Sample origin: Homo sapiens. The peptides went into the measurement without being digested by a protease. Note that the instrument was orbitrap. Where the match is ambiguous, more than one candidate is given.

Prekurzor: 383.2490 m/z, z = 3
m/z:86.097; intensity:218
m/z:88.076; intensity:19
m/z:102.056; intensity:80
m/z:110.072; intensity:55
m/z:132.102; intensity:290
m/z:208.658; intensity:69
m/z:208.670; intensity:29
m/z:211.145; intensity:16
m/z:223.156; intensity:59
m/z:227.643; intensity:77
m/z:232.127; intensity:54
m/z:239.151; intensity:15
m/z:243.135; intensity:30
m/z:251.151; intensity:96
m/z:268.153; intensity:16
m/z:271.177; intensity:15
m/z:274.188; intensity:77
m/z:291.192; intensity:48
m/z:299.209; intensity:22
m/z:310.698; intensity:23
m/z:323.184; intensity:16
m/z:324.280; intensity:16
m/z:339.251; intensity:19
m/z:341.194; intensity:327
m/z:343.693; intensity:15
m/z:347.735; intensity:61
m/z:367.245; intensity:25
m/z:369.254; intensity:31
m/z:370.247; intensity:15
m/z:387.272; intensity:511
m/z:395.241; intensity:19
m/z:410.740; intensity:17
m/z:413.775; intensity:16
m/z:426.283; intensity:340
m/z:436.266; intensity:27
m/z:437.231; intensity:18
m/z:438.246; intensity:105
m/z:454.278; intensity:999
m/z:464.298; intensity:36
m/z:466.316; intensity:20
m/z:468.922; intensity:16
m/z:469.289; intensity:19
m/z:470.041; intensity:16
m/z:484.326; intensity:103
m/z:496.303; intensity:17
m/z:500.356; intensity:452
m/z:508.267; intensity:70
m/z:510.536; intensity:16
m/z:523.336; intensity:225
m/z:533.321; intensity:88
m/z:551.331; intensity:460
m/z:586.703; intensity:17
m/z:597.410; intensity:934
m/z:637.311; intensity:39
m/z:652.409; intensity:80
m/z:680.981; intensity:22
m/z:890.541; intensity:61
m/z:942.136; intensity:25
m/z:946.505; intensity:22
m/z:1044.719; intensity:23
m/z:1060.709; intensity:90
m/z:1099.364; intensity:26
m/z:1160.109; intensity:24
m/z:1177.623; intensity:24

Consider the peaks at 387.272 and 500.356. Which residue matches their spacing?
Spacing 113.084 -> leucine or isoleucine (L/I), residue mass 113.084.

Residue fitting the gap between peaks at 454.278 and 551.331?
Measured gap 97.053 versus residue mass 97.053: a match to proline (P).

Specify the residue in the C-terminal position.
L/I (leucine or isoleucine).

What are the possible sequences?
{"SPRIPPLVRL": 0.99}

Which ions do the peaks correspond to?
132.102 → y(1)+
387.272 → y(3)+
500.356 → y(4)+
597.410 → y(5)+
299.209 → y(5)++
347.735 → y(6)++
1060.709 → y(9)+
341.194 → b(3)+
454.278 → b(4)+
227.643 → b(4)++
551.331 → b(5)+
271.177 → y(2)-NH3+
370.247 → y(3)-NH3+
323.184 → b(3)-H2O+
436.266 → b(4)-H2O+
533.321 → b(5)-H2O+
426.283 → a(4)+
523.336 → a(5)+
211.145 → internal IP
367.245 → internal PRI
464.298 → internal PRIP
466.316 → internal PLVR
86.097 → Imm-L/I

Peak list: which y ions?
y1, y3, y4, y5, y6 and y9.

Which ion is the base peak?
m/z 454.278 is identified as b(4)+, representing the first 4 residues (SPRI), charge 1+.

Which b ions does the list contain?
b3, b4 and b5.